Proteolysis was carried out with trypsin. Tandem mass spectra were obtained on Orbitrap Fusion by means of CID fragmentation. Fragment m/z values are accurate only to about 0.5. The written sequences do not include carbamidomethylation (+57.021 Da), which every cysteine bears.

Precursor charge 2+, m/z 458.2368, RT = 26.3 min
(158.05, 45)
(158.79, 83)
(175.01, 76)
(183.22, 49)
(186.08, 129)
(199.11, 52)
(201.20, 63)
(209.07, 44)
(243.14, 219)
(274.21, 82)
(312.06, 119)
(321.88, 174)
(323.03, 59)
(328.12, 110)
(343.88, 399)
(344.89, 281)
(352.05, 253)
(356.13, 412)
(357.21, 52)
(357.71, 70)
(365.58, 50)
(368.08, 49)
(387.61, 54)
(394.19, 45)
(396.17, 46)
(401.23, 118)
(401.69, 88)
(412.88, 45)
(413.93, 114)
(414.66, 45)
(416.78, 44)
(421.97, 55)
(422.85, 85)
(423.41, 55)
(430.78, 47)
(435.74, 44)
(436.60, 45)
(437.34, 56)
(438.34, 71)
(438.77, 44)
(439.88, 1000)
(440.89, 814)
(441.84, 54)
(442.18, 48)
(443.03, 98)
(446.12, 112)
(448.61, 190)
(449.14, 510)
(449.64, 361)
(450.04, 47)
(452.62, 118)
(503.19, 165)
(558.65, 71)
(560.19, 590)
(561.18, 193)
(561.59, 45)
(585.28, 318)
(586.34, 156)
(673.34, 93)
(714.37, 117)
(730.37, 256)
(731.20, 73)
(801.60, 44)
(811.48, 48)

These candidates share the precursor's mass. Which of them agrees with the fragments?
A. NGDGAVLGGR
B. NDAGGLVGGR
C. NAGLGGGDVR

C fits best.

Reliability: firm, 99%
Interpreted peaks: 175.01 is y1, 274.21 is y2, 446.12 is y4, 503.19 is y5, 560.19 is y6, 673.34 is y7, 730.37 is y8, 401.23 is y9++, 186.08 is b2, 243.14 is b3, 356.13 is b4, 396.17 is b5-NH3, 328.12 is a4, 442.18 is a6, 449.14 is parent-H2O++, 357.21 is b4 13C, 561.18 is y6 13C, 731.20 is y8 13C